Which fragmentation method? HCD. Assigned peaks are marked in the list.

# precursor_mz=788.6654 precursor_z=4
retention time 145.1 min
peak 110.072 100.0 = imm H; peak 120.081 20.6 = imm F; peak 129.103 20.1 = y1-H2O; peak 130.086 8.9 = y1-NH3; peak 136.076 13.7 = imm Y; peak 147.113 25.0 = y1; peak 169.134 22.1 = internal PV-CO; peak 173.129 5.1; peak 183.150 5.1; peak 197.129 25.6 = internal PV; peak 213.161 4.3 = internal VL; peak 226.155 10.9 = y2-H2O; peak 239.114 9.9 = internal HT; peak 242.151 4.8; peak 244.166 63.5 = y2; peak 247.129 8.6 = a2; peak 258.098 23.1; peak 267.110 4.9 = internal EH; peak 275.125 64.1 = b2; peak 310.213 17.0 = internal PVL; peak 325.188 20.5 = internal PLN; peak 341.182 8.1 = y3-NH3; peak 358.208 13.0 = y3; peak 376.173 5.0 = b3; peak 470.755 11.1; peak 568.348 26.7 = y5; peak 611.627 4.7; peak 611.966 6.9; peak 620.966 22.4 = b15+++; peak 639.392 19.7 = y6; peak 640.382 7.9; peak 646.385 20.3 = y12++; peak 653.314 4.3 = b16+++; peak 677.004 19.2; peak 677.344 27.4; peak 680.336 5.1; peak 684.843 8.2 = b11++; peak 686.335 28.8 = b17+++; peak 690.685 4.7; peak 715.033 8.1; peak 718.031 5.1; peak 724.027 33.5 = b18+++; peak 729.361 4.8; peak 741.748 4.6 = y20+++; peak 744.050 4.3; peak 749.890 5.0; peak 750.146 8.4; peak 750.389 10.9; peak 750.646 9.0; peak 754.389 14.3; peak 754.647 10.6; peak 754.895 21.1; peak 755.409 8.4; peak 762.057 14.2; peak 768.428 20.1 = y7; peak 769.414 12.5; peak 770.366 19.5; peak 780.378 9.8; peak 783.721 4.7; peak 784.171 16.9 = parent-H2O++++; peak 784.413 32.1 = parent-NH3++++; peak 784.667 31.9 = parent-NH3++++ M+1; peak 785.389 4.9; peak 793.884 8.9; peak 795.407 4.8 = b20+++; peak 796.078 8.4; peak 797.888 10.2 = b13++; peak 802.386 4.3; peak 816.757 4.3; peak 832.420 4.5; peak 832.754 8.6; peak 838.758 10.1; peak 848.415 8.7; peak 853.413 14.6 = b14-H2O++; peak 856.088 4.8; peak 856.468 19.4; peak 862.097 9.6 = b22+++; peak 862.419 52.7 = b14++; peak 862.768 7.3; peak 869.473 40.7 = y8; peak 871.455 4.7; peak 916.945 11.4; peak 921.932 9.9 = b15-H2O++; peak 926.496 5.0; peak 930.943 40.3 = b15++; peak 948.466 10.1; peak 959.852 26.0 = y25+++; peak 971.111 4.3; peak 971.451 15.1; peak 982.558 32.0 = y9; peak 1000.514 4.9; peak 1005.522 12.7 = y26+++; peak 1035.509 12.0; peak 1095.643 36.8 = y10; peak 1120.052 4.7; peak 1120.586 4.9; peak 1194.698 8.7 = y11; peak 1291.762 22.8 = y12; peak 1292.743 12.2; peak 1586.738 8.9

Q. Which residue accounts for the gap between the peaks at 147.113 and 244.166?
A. With a residue mass of 97.053, proline (P) matches the gap of 97.053.

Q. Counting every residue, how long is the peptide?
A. 27 residues.

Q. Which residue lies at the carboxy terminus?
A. Lysine (K)

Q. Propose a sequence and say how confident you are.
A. HHTFYNELRVAPEEHPVLLTEAPLNPK (confidence 99%)

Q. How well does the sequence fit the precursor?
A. Theoretical m/z = 788.6635, thus error = +2.4 ppm.